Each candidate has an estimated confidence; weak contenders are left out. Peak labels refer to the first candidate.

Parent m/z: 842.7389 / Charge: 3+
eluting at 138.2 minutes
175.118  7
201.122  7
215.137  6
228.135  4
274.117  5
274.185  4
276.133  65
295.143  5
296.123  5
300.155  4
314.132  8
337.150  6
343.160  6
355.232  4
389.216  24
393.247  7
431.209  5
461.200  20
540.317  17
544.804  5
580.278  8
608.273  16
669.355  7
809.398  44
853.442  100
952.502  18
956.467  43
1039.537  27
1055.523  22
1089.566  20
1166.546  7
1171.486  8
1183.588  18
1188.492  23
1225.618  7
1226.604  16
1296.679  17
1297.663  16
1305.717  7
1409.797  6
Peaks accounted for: 393.247 [y3 +FVK], 540.317 [y4 +F], 669.355 [y5 +E], 853.442 [y7 +PS], 952.502 [y8 +V], 1039.537 [y9 +S], 1225.618 [y10 +W], 300.155 [b5++], 1188.492 [b10], 296.123 [int. PSE-H2O], 314.132 [int. PSE], 461.200 [int. PSEF]
Rank 1: ENKLNEEESDIWSVPSEFFVK (prob. 0.90)
Modifications: none; Chemical formula: C114H168N26O39; Calculated monoisotopic mass: 2525.1962 Da; Share of listed intensity explained: 38%; Backbone bonds with an ion: 9 of 20; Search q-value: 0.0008; Organism: Mytilus edulis

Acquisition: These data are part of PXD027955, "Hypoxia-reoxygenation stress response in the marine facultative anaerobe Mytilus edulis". Sample origin: Mytilus edulis. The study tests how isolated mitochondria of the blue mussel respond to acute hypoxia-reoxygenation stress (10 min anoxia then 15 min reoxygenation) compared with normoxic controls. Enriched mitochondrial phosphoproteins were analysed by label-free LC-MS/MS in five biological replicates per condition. Digestion enzyme: trypsin. Spectrometer: Q Exactive.